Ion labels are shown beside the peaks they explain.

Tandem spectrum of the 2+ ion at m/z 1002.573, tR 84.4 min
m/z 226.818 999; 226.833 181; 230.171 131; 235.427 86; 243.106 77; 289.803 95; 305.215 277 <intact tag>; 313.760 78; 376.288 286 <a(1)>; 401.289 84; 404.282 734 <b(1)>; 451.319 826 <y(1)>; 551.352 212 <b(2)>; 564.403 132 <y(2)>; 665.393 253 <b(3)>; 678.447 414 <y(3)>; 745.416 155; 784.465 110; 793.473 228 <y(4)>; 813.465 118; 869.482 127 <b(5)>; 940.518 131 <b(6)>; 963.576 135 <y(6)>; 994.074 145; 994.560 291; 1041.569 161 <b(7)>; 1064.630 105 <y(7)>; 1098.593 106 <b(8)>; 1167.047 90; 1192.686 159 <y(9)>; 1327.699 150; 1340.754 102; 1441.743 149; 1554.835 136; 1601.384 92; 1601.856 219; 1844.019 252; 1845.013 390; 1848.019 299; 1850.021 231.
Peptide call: (tmtpro)-VFNFGATGIDNIK(tmtpro) (confidence 0.99)
Molecular formula: C80[13C]14H148N18[15N]4O25
Calculated mass: 2003.1337 Da
Explained intensity: 48%
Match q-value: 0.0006
Source protein: Putative UDP-N-acetylglucosamine-2-epimerase NeuC (neuC, Q6MMF3)
Residues: 171-183
Organism: Bdellovibrio bacteriovorus
Observed mass: 2003.131 Da
Order taken from the database: none

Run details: Species sampled: Bdellovibrio bacteriovorus HD100. Sample details: strain: HD100 and K-12 MG1655; material: cell pellet; genotype: wild type; medium: Ca/HEPES buffer. Digestion of the proteins employed trypsin. MS/MS acquired on Orbitrap Fusion Lumos.